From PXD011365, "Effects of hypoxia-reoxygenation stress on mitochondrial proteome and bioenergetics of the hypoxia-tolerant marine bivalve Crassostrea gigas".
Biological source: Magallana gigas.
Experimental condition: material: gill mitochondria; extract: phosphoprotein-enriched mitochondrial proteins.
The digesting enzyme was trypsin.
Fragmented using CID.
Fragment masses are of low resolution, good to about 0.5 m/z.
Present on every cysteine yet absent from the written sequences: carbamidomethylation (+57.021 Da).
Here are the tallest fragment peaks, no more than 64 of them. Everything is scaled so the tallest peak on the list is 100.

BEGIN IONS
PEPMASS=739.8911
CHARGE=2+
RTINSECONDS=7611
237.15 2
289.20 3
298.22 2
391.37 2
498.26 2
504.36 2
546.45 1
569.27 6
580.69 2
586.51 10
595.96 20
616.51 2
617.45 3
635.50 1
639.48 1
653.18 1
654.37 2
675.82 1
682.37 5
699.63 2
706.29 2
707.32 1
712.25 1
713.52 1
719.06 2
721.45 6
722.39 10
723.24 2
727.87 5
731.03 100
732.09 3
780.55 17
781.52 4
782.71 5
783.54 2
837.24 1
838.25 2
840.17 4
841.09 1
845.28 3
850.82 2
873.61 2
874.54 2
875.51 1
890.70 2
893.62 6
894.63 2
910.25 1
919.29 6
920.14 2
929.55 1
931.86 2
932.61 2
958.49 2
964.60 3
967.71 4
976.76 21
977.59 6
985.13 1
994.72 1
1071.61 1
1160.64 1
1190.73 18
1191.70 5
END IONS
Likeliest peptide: QCPEAIYLLMLK
Reliability: 99%
Alternative assignments: none
Mods: only the fixed ones
Formula: C67H111N15O18S2
Monoisotopic mass: 1477.7673 Da
Share of listed intensity explained: 56%
Bonds covered: 5 of 11
Residues the ladder does not order: Q1-C2, P3-E4, L8-K12
Ion assignments: b2+ 289.20, b5-NH3+ 569.27, y10++ 595.96, y5+ 617.45, b6-NH3+ 682.37, parent-H2O++ 731.03, y6+ 780.55, y6+ isotope 781.52, b7-NH3+ 845.28, y7+ 893.62, y7+ isotope 894.63, y8+ 964.60, y10+ 1190.73